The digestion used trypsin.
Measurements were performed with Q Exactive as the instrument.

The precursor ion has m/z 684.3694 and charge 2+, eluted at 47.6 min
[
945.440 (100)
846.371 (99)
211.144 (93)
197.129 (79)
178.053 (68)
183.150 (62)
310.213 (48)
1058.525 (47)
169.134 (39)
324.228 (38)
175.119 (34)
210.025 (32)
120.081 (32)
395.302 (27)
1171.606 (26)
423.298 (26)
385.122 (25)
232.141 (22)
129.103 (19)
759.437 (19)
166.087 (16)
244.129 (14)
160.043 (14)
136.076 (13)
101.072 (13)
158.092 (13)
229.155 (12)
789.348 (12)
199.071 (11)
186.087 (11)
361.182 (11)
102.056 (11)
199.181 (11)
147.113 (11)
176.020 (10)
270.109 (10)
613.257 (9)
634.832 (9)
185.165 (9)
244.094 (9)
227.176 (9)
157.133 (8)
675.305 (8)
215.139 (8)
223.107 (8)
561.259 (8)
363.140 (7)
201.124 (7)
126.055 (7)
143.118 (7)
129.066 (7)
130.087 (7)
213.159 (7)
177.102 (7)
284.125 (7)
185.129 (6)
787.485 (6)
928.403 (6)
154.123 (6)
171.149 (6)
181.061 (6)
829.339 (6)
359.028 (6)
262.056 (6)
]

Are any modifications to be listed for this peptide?
No, none.

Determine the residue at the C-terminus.
The residue is arginine (R).

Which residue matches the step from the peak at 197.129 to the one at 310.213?
The residue matching the gap of 113.084 is leucine or isoleucine (L/I), residue mass 113.084.

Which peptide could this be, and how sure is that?
VPLIVGNNAEEGR (99%)

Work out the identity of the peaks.
175.12 (y1), 232.14 (y2), 361.18 (y3), 561.26 (y5), 675.31 (y6), 789.35 (y7), 846.37 (y8), 945.44 (y9), 1058.53 (y10), 1171.61 (y11), 634.83 (y12++), 197.13 (b2), 310.21 (b3), 423.30 (b4), 158.09 (y1-NH3), 829.34 (y8-NH3), 169.13 (a2), 395.30 (a4), 183.15 (internal PL-CO), 185.17 (internal IV-CO), 186.09 (internal NA), 199.18 (internal LI-CO), 211.14 (internal PL), 213.16 (internal IV), 227.18 (internal LI), 324.23 (internal PLI), 102.06 (imm. E)

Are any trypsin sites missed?
It has none.